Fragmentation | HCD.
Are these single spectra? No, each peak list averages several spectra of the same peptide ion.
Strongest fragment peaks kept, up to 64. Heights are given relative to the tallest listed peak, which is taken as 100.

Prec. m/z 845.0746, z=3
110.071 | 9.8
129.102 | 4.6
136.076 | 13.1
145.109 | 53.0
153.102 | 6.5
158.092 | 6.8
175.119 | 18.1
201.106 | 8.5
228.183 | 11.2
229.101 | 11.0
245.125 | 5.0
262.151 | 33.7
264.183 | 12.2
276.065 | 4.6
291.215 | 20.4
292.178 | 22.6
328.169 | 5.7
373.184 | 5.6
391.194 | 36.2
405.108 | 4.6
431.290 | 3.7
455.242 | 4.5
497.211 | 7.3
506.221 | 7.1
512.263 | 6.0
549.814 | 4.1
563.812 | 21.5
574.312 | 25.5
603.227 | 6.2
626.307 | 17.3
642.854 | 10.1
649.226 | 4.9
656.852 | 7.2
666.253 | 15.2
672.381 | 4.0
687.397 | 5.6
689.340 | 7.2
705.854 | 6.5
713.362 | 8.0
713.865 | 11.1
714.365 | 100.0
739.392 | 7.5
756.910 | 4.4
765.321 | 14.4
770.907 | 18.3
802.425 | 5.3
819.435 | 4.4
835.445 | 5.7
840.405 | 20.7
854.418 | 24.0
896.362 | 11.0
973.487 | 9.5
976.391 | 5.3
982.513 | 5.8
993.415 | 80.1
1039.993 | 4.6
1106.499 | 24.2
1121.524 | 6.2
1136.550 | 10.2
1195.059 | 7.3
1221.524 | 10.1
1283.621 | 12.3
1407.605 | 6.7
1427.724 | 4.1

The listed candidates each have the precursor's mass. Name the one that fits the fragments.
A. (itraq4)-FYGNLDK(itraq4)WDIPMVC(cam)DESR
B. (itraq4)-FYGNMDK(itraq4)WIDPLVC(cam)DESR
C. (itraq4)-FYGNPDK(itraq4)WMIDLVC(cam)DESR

Pick A, (itraq4)-FYGNLDK(itraq4)WDIPMVC(cam)DESR. b and y ions with a match: 27 for A, 13 for B and 19 for C.

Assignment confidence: confident, 99%
Explained peaks: 175.119 [y1] | 262.151 [y2] | 391.194 [y3] | 506.221 [y4] | 666.253 [y5] | 765.321 [y6] | 896.362 [y7] | 993.415 [y8] | 497.211 [y8 2+] | 1106.499 [y9] | 1221.524 [y10] | 1407.605 [y11] | 840.405 [y12 2+] | 1039.993 [y16 2+] | 1121.524 [y17 2+] | 292.178 [b1] | 455.242 [b2] | 512.263 [b3] | 626.307 [b4] | 739.392 [b5] | 854.418 [b6] | 563.812 [b7 2+] | 656.852 [b8 2+] | 1427.724 [b9] | 714.365 [b9 2+] | 770.907 [b10 2+] | 819.435 [b11 2+] | 158.092 [y1-NH3] | 245.125 [y2-NH3] | 373.184 [y3-H2O] | 649.226 [y5-NH3] | 976.391 [y8-NH3] | 705.854 [b9-NH3 2+] | 264.183 [a1] | 201.106 [int(PM-CO)] | 229.101 [int(PM)] | 276.065 [int(C(cam)D)] | 328.169 [int(PMV)] | 405.108 [int(C(cam)DE)] | 574.312 [int(DK(itraq4)W)] | 603.227 [int(PMVC(cam)D)] | 687.397 [int(LDK(itraq4)W)] | 689.340 [int(DK(itraq4)WD)] | 136.076 [imm(Y)] | 145.109 [cleaved tag]